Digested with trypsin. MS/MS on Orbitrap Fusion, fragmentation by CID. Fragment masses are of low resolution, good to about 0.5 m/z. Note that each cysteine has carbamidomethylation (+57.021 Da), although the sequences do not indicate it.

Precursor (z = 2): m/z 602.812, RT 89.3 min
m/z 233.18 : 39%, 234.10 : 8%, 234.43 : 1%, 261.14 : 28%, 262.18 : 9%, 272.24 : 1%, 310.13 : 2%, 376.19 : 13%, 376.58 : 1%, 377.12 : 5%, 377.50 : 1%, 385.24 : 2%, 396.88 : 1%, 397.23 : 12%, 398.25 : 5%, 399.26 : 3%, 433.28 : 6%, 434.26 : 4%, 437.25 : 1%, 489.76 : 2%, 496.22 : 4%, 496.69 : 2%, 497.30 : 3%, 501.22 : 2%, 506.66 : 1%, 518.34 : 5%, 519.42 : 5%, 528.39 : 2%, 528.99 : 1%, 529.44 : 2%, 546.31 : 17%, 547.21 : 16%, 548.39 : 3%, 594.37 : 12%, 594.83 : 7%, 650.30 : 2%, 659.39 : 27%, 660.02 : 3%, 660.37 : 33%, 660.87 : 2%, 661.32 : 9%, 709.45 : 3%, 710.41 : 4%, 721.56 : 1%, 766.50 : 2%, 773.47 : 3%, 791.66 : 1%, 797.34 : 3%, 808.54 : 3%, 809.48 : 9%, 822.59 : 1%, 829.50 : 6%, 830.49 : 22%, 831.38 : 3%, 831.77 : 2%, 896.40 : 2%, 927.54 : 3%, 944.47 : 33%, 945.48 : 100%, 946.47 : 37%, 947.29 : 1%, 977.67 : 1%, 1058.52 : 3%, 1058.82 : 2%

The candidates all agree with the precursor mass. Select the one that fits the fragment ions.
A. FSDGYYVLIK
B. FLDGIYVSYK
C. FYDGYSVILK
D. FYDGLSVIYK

The answer is B.

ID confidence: secure, 99%
Annotation: a2 233.18 | b2 261.14 | y2 310.13 | b3 376.19 | y3 397.23 | b4 433.28 | y4 496.22 | a5 518.34 | b5 546.31 | y5 659.39 | b6 709.45 | b7 808.54 | y7 829.50 | y8-NH3 927.54 | y8 944.47 | b9 1058.52